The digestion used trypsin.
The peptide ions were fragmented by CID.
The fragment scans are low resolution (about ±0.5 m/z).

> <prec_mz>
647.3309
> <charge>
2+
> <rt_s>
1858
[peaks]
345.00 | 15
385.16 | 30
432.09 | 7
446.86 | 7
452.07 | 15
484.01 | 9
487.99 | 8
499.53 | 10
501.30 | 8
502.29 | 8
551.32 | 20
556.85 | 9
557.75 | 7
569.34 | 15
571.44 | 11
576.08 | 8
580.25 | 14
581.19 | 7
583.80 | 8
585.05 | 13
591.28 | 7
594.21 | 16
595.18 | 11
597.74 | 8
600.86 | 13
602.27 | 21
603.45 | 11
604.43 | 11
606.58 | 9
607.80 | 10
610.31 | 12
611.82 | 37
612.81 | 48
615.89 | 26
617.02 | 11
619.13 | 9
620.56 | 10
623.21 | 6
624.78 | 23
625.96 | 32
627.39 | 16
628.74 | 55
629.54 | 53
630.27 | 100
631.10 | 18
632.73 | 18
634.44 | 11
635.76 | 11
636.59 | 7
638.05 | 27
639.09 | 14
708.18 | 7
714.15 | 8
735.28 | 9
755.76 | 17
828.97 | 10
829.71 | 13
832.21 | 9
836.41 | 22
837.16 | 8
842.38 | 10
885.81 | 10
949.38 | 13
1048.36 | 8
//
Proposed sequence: (cam)-STVLQQQYNR
Est. probability: 35%
Close rivals: other [65%]
Precursor neutral mass: 1292.647 Da
Assigned peaks:
m/z 836.41: y6
m/z 452.07: y3
m/z 345.00: b3
m/z 580.25: y4
m/z 949.38: y7
m/z 842.38: b7
m/z 714.15: b6
m/z 1048.36: y8
m/z 708.18: y5
m/z 581.19: y4 isotope